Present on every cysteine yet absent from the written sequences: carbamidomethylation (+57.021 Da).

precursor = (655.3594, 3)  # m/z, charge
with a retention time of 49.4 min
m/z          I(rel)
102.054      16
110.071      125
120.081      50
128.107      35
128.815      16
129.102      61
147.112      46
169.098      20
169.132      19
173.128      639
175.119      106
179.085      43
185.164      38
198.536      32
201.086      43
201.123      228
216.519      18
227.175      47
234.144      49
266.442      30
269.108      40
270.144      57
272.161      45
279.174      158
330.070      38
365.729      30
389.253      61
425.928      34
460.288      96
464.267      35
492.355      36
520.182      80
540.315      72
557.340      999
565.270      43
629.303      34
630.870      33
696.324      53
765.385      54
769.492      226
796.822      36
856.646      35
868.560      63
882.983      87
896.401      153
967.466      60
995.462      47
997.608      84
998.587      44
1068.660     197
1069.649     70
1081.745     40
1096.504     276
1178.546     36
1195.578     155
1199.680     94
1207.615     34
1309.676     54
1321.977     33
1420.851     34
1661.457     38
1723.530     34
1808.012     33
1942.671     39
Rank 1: TVAELNHMAEVLVPATLR
Confidence: firm, 99%
Chemical formula: C86H146N24O26S; Theoretical neutral mass: 1963.0561 Da; Mass error: +0.1 ppm; Cleavages seen: 10 of 17; Measured neutral mass: 1963.056 Da; Residues whose order the peaks leave open: T1-V2, E4-H7, M8-A9, L12-V13, T16-L17
Labelled peaks:
mz,ion
102.05,imm. E
110.07,imm. H
169.10,internal PA
173.13,a2
175.12,y1
201.09,internal AE
201.12,b2
269.11,internal HM
270.14,internal PAT
272.16,b3
279.17,y5^2+
389.25,y3
460.29,y4
540.32,y5-NH3
557.34,y5
765.39,b7
769.49,y7
868.56,y8
967.47,b9
997.61,y9
1096.50,b10
1178.55,b11-NH3
1195.58,b11
1199.68,y11

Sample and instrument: The sample: run type: standard. Method used for fragmentation: HCD. Sample: chemically synthesised peptides.